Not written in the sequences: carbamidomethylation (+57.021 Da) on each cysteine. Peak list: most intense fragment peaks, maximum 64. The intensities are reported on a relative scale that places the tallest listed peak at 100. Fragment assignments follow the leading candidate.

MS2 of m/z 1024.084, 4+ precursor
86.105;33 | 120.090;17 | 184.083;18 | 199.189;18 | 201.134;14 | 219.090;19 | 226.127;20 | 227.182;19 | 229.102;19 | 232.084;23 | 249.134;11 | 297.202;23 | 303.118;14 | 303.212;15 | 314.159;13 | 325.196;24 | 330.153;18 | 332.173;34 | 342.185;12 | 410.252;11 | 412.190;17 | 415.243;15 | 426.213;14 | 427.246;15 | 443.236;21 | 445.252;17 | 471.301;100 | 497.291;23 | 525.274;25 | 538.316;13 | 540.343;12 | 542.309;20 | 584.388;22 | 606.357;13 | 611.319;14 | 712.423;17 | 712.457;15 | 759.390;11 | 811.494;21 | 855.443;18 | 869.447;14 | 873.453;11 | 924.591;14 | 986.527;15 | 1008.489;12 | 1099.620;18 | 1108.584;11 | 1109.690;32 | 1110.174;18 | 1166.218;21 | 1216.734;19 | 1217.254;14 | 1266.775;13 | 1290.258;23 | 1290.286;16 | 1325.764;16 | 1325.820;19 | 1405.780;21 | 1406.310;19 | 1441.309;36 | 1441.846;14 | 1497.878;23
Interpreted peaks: b5-NH3 at 412.19, int LLSM at 445.25, y5 at 471.30, b6-NH3 at 525.27, y6 at 584.39, y7 at 712.42, y8 at 811.49, b9-H2O at 855.44, b9 at 873.45, y9 at 924.59, b10 at 986.53, b11 at 1099.62, y21 2+ at 1109.69, y22 2+ at 1166.22, y23 2+ at 1216.73, y24 2+ at 1290.29, y25 2+ at 1325.82, y27 2+ at 1441.31, y28 2+ at 1497.88
Best candidate: VTGGNLLSMLLIACAFTLSLVYLIRLAAGHLVQLPAGVK
ID confidence: 90%
Share of listed intensity explained: 39%; Bond coverage: 14 of 38; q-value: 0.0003; Protein match: Lanosterol 14-alpha demethylase (CYP51A1, Q16850); Protein's organism: Homo sapiens; Neutral mass: 4092.307 Da; Order not shown by the fragments: V1-M9, A13-C14, S19-H30, P35-K39

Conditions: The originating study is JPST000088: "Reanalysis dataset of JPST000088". The sample was obtained from Homo sapiens. Cleaved with trypsin. Mass spectrometer used: TripleTOF 5600.